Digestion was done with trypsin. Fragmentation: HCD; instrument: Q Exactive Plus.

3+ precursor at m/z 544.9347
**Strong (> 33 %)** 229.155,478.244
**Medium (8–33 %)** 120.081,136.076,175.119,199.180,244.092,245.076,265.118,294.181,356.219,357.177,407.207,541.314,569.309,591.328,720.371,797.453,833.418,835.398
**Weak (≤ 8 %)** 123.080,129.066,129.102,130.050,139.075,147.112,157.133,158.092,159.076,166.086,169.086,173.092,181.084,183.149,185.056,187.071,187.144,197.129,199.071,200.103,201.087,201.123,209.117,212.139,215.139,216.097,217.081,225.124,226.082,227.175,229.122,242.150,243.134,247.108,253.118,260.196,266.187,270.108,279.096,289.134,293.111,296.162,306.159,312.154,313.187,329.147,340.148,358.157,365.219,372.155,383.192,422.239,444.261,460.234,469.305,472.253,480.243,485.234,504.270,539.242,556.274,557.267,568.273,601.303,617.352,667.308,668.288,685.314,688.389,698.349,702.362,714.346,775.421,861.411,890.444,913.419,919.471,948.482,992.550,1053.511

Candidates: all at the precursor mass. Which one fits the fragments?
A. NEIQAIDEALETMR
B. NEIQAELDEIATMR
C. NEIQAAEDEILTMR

It is B, NEIQAELDEIATMR.

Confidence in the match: 0.99
Marked peaks: 175.119 = y1 +R, 306.159 = y2 +M, 407.207 = y3 +T, 478.244 = y4 +A, 591.328 = y5 +I, 720.371 = y6 +E, 835.398 = y7 +D, 948.482 = y8 +L, 244.092 = b2 +NE, 357.177 = b3 +I, 485.234 = b4 +Q, 556.274 = b5 +A, 685.314 = b6 +E, 913.419 = b8 +LD, 158.092 = y1-NH3, 289.134 = y2-NH3, 460.234 = y4-H2O, 702.362 = y6-H2O, 226.082 = b2-H2O, 340.148 = b3-NH3, 539.242 = b5-NH3, 667.308 = b6-H2O, 668.288 = b6-NH3, 216.097 = a2, 313.187 = internal IQA, 329.147 = internal QAE